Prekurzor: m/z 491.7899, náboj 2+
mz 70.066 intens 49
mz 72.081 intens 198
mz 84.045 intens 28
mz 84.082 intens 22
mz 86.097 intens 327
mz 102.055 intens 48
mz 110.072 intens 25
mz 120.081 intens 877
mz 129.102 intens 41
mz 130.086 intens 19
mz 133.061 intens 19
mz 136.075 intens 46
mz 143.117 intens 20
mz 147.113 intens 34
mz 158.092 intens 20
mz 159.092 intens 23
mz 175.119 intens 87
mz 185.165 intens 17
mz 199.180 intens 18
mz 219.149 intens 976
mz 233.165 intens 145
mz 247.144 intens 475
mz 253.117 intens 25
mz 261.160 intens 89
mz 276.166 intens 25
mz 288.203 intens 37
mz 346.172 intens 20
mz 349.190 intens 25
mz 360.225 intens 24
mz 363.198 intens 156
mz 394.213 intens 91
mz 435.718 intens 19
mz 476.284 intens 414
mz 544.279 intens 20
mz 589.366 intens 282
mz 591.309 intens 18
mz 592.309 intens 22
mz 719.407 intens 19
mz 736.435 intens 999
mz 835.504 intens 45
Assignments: 175.119 y1 | 276.166 y2 | 363.198 y3 | 476.284 y4 | 589.366 y5 | 736.435 y6 | 835.504 y7 | 247.144 b2 | 394.213 b3 | 158.092 y1-17 | 346.172 y3-17 | 719.407 y6-17 | 219.149 a2 | 233.165 int(FL-28) | 261.160 int(FL) | 360.225 int(VFL) | 72.081 immonium V | 86.097 immonium L/I | 120.081 immonium F
Peptide candidates:
* FVFLLSTR (very high)
Chemical formula: C48H75N11O11 | Matched intensity: 90% | Backbone bonds with an ion: 7 of 7 | Precursor neutral mass: 981.565 Da

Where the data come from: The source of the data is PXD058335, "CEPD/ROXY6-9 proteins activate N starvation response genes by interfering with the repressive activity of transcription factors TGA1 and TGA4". The sample under study is from Arabidopsis thaliana. The sample: strain: Col-0; material: root; treatment: biotin 150 µM, 1 h; extract: streptavidin pull-down of biotinylated proteins. Peptides were produced with trypsin as the protease. Instrument for these spectra: Q Exactive HF. Processing: isotope clusters collapsed and converted to charge 1; other peaks left as measured.